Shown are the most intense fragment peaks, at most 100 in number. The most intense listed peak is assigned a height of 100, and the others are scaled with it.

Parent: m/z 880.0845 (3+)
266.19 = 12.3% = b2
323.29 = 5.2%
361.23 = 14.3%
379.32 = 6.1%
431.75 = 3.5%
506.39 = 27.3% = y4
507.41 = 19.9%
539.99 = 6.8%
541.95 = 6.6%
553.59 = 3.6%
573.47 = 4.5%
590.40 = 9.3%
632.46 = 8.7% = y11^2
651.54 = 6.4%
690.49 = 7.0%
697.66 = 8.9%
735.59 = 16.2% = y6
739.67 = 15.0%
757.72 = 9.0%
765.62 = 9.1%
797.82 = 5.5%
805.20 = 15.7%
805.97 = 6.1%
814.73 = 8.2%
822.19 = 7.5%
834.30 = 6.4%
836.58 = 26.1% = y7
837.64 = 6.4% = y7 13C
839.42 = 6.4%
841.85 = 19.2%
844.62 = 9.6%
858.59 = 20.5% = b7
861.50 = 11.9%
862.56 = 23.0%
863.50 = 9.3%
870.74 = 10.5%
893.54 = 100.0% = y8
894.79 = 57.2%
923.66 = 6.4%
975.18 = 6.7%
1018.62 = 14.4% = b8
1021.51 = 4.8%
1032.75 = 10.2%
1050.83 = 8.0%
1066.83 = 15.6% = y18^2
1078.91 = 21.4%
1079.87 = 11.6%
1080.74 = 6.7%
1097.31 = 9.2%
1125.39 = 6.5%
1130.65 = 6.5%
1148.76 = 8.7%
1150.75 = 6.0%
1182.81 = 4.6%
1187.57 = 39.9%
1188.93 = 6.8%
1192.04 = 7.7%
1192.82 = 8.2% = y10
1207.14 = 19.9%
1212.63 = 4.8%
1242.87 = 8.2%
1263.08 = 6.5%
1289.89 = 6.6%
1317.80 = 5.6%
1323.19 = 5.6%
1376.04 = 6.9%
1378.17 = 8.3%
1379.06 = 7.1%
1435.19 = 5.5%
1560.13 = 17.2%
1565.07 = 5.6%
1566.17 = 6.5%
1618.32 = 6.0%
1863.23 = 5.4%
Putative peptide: HQIQSYTC[+57.0215]EIDALK[+58.0055]GTNDSLMR
Match probability: 70%
Precursor neutral mass: 2637.232 Da

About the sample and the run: This one is from Mus musculus. Peptides were produced with trypsin as the protease. Fragment spectra were generated by CID and measured on LTQ Orbitrap Elite. Fragment tolerance: 0.5 m/z.